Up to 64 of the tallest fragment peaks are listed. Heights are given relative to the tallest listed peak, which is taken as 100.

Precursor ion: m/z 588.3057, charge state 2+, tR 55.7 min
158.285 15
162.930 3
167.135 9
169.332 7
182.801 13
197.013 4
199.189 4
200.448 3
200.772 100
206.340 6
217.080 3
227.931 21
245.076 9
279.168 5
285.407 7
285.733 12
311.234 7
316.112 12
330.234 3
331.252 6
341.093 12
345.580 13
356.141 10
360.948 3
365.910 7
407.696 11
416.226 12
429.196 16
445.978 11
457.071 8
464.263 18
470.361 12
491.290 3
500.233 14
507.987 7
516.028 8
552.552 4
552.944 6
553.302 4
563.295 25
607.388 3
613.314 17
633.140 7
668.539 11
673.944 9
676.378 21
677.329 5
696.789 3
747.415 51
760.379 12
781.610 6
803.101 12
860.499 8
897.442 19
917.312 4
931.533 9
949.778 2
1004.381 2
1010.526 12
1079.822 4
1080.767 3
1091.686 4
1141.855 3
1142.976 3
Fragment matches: 279.168 y2; 416.226 y3; 563.295 y4; 676.378 y5; 747.415 y6; 860.499 y7; 931.533 y8; 245.076 b2; 316.112 b3; 429.196 b4; 500.233 b5; 613.314 b6; 760.379 b7; 897.442 b8; 1010.526 b9; 217.080 a2
Match: DEAIALFHLF
Confidence: 99%
Other contenders: none found
Mods: none | Formula: C57H82N12O15 | Explained intensity: 36% | Cleavages seen: 8 of 9 | Protein match: Arylphorin (733005, Q1HPP4) | Location: 106-115 | Cleavage: one end was not made by the enzyme

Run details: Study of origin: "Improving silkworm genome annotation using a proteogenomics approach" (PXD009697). Species sampled: Bombyx mori. The protease used was trypsin. Spectra from LTQ Orbitrap.